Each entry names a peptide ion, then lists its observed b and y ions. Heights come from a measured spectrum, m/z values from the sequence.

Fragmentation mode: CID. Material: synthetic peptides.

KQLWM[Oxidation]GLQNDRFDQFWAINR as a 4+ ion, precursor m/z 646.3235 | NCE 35
(185.626, 3) b3^2
(201.627, 11) y3^2
(237.145, 9) y4^2
(257.161, 8) b2
(278.666, 7) b4^2
(289.162, 62) y2
(330.185, 95) y5^2
(352.183, 24) b5^2
(370.245, 33) b3
(380.694, 14) b6^2
(402.246, 281) y3
(403.719, 109) y6^2
(437.236, 62) b7^2
(451.567, 21) y10^3
(467.748, 24) y7^2
(473.283, 669) y4
(511.926, 87) b12^3
(525.262, 34) y8^2
(527.923, 19) y12^3
(550.268, 76) b13^3
(556.324, 349) b4
(570.610, 50) y13^3
(592.954, 68) b14^3
(598.796, 40) y9^2
(608.304, 61) y14^3
(615.800, 70) b10^2
(627.311, 56) y15^3
(659.362, 387) y5
(676.323, 78) y16^3
(693.851, 28) b11^2
(703.360, 58) b5
(727.683, 172) b17^3
(734.360, 69) y11^2
(738.350, 137) y17^3
(760.381, 107) b6
(765.377, 65) b18^3
(767.385, 61) b12^2
(791.381, 185) y12^2
(803.392, 48) b19^3
(806.431, 113) y6
(824.899, 140) b13^2
(855.411, 325) y13^2
(873.465, 54) b7
(888.928, 388) b14^2
(911.953, 31) y14^2
(934.489, 19) y7
(940.464, 47) y15^2
(962.462, 1000) b15^2
(1001.524, 15) b8
(1049.516, 12) y8
(1055.502, 81) b16^2
(1091.020, 29) b17^2
(1115.567, 3) b9
(1147.562, 5) b18^2
(1163.563, 15) y18^2
(1196.585, 3) y9
(1204.584, 5) b19^2
(1227.592, 1) y19^2
(1230.594, 1) b10
(1352.686, 1) y10
(1467.713, 1) y11
(1533.763, 1) b12
(1581.756, 1) y12

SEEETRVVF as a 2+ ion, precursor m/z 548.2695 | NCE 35
(166.086, 188) y1
(217.082, 105) b2
(265.155, 226) y2
(346.124, 45) b3
(364.223, 31) y3
(366.662, 24) b6^2
(416.196, 308) b7^2
(440.232, 41) y7^2
(465.730, 1000) b8^2
(475.167, 57) b4
(504.753, 3) y8^2
(520.324, 67) y4
(576.215, 23) b5
(621.372, 90) y5
(732.316, 162) b6
(750.414, 86) y6
(831.384, 703) b7
(879.457, 230) y7
(930.453, 948) b8
(1008.500, 1) y8

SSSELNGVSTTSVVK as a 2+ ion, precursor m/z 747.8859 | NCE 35
(246.181, 64) y2
(262.103, 30) b3
(345.250, 61) y3
(361.208, 31) y7^2
(391.146, 73) b4
(432.282, 132) y4
(439.253, 26) y9^2
(496.275, 45) y10^2
(504.230, 104) b5
(533.329, 179) y5
(617.338, 89) y12^2
(618.273, 147) b6
(634.377, 371) y6
(660.854, 158) y13^2
(675.294, 54) b7
(704.370, 214) y14^2
(721.409, 1000) y7
(774.363, 122) b8
(820.477, 199) y8
(861.395, 97) b9
(877.499, 469) y9
(962.443, 49) b10
(991.542, 559) y10
(1063.490, 64) b11
(1104.626, 191) y11
(1150.522, 34) b12
(1233.668, 46) y12
(1249.591, 63) b13
(1320.701, 59) y13
(1348.659, 144) b14
(1407.733, 3) y14

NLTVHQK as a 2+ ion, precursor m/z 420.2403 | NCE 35
(147.113, 13) y1
(228.134, 226) b2
(256.153, 2) y4^2
(275.171, 80) y2
(283.158, 1) b5^2
(306.677, 28) y5^2
(329.182, 51) b3
(347.188, 1) b6^2
(363.219, 138) y6^2
(412.230, 825) y3
(428.250, 3) b4
(511.299, 190) y4
(565.309, 99) b5
(612.346, 1000) y5
(693.368, 43) b6
(725.430, 14) y6

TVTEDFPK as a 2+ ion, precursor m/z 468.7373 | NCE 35
(147.113, 2) y1
(201.123, 241) b2
(244.166, 13) y2
(302.171, 16) b3
(368.679, 28) y6^2
(391.234, 20) y3
(418.213, 3) y7^2
(431.214, 6) b4
(506.261, 13) y4
(546.241, 14) b5
(635.304, 38) y5
(693.309, 7) b6
(736.351, 1000) y6
(790.362, 4) b7
(835.420, 4) y7

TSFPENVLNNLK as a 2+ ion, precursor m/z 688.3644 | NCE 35
(260.197, 7) y2
(336.155, 35) b3
(350.721, 1) y6^2
(374.240, 27) y3
(433.208, 11) b4
(472.264, 3) y8^2
(488.283, 108) y4
(520.790, 673) y9^2
(562.251, 23) b5
(594.325, 1000) y10^2
(601.367, 157) y5
(637.841, 21) y11^2
(676.294, 13) b6
(700.435, 33) y6
(775.362, 59) b7
(814.478, 64) y7
(888.446, 32) b8
(943.521, 30) y8
(1002.489, 20) b9
(1040.573, 793) y9
(1116.532, 15) b10
(1187.642, 41) y10
(1229.616, 22) b11
(1274.674, 1) y11

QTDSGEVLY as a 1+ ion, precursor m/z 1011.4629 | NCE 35
(295.165, 2) y2
(345.140, 32) b3
(394.234, 14) y3
(432.173, 17) b4
(489.194, 10) b5
(523.276, 8) y4
(580.298, 6) y5
(618.237, 146) b6
(667.330, 35) y6
(717.305, 520) b7
(782.357, 31) y7
(830.389, 1000) b8
(883.404, 10) y8

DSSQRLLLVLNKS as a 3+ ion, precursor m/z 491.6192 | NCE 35
(203.066, 37) b2
(231.140, 20) y4^2
(234.145, 27) y2
(280.674, 86) y5^2
(290.098, 9) b3
(337.216, 149) y6^2
(344.175, 92) b6^2
(348.188, 201) y3
(393.758, 68) y7^2
(400.717, 554) b7^2
(418.157, 107) b4
(450.300, 175) y8^2
(457.259, 1000) b8^2
(461.272, 545) y4
(506.793, 447) b9^2
(528.350, 31) y9^2
(560.340, 421) y5
(563.335, 231) b10^2
(574.258, 62) b5
(592.380, 34) y10^2
(620.356, 88) b11^2
(635.896, 169) y11^2
(673.424, 354) y6
(679.412, 28) y12^2
(684.404, 845) b12^2
(687.342, 84) b6
(786.508, 48) y7
(800.426, 144) b7
(899.592, 10) y8
(913.510, 110) b8
(1012.579, 96) b9
(1125.663, 11) b10
(1239.706, 8) b11

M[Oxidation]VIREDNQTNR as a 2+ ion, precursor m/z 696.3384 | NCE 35
(247.111, 26) b2
(289.162, 29) y2
(360.195, 18) b3
(374.173, 9) y6^2
(390.210, 59) y3
(501.737, 14) b8^2
(516.296, 79) b4
(516.745, 79) y8^2
(518.268, 37) y4
(552.261, 32) b9^2
(573.286, 88) y9^2
(609.283, 25) b10^2
(622.821, 21) y10^2
(632.311, 1000) y5
(645.339, 129) b5
(747.338, 151) y6
(760.366, 634) b6
(874.409, 33) b7
(876.381, 43) y7
(1002.467, 31) b8
(1103.515, 30) b9
(1217.558, 90) b10

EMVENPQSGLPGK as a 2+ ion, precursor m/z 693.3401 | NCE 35
(204.134, 21) y2
(261.090, 38) b2
(301.187, 1000) y3
(360.159, 40) b3
(392.222, 8) y8^2
(414.271, 50) y4
(449.243, 17) y9^2
(471.293, 142) y5
(489.201, 63) b4
(513.764, 29) y10^2
(558.325, 112) y6
(563.299, 147) y11^2
(603.244, 119) b5
(628.819, 11) y12^2
(686.383, 6) y7
(700.297, 2) b6
(783.436, 619) y8
(828.356, 34) b7
(897.479, 474) y9
(915.388, 35) b8
(972.409, 32) b9
(1026.521, 225) y10
(1085.493, 880) b10
(1125.590, 105) y11
(1182.546, 23) b11
(1239.567, 21) b12